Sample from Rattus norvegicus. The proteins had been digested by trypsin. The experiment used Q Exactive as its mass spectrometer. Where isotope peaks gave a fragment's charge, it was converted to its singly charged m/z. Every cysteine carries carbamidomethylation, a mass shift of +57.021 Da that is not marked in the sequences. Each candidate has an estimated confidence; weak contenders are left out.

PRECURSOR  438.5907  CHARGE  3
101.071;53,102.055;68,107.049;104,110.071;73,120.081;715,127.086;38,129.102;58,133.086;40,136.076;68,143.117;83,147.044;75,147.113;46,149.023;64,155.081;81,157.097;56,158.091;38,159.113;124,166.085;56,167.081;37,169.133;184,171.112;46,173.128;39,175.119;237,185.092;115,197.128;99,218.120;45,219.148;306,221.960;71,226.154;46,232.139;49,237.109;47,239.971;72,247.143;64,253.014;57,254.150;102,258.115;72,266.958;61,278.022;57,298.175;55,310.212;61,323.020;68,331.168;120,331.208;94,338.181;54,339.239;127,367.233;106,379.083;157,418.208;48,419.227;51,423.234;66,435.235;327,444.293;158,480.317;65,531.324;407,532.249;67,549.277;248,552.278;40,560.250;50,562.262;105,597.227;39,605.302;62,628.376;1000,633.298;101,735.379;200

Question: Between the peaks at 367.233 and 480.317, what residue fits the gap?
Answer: gap=113.084; residue=leucine or isoleucine (L/I); residue mass=113.084

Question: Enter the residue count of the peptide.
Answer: Number of residues: 12.

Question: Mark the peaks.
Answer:
175.119 → y1
338.181 → y2
435.235 → y3
218.120 → y3 2+
549.277 → y4
735.379 → y6
171.112 → b2
367.233 → b4
480.317 → b5
158.091 → y1-NH3
418.208 → y3-NH3
532.249 → y4-NH3
143.117 → a2
339.239 → a4
254.150 → int GPV
310.212 → int PVL
136.076 → Imm-Y

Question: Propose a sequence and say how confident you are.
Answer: IGPVLVSVNPYR [very strong]

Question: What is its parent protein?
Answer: Unconventional myosin-Ic (Myo1c, Q63355), residues 61 to 72.

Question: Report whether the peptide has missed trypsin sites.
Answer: No missed sites.